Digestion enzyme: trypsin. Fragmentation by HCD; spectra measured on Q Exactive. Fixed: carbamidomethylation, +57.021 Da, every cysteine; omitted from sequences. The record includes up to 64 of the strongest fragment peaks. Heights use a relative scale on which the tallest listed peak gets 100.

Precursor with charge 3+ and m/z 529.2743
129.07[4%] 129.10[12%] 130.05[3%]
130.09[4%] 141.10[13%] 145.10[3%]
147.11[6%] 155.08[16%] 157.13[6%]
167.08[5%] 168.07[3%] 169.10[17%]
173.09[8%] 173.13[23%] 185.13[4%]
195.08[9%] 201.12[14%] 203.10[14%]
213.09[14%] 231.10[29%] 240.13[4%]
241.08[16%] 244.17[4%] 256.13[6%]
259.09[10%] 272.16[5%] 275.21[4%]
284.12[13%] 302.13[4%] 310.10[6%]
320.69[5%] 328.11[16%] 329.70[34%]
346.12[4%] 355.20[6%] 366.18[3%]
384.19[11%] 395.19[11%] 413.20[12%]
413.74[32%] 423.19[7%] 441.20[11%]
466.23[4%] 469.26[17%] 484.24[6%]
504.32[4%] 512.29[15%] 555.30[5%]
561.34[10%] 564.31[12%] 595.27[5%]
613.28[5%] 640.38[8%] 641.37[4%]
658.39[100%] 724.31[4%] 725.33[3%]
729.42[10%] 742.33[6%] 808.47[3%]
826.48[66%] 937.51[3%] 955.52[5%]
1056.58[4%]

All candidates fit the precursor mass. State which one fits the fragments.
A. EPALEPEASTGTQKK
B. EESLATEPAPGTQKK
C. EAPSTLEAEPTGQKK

B, namely EESLATEPAPGTQKK.

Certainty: 99%
Peak assignments:
- y_1-H2O, 129.10
- y_1-NH3, 130.09
- internal PA-CO, 141.10
- internal AT-CO, 145.10
- y_1, 147.11
- internal PG, 155.08
- internal LA-CO, 157.13
- internal PA, 169.10
- internal AT, 173.09
- internal SL-CO, 173.13
- internal LA, 185.13
- internal SL, 201.12
- a_2, 231.10
- b_2-H2O, 241.08
- internal PGT, 256.13
- b_2, 259.09
- internal SLA, 272.16
- y_2, 275.21
- internal ATE-H2O, 284.12
- internal ATE, 302.13
- y_6-H2O 2+, 320.69
- b_3-H2O, 328.11
- y_6 2+, 329.70
- b_3, 346.12
- internal PGTQ, 384.19
- internal EPAP, 395.19
- y_8 2+, 413.74
- b_4-H2O, 441.20
- y_9-H2O 2+, 469.26
- y_4, 504.32
- y_11-H2O 2+, 555.30
- y_5, 561.34
- y_11 2+, 564.31
- b_6-H2O, 613.28
- y_6-H2O, 640.38
- y_6, 658.39
- y_7, 729.42
- b_7-H2O, 742.33
- y_8-H2O, 808.47
- y_8, 826.48
- y_9-H2O, 937.51
- y_9, 955.52
- y_10, 1056.58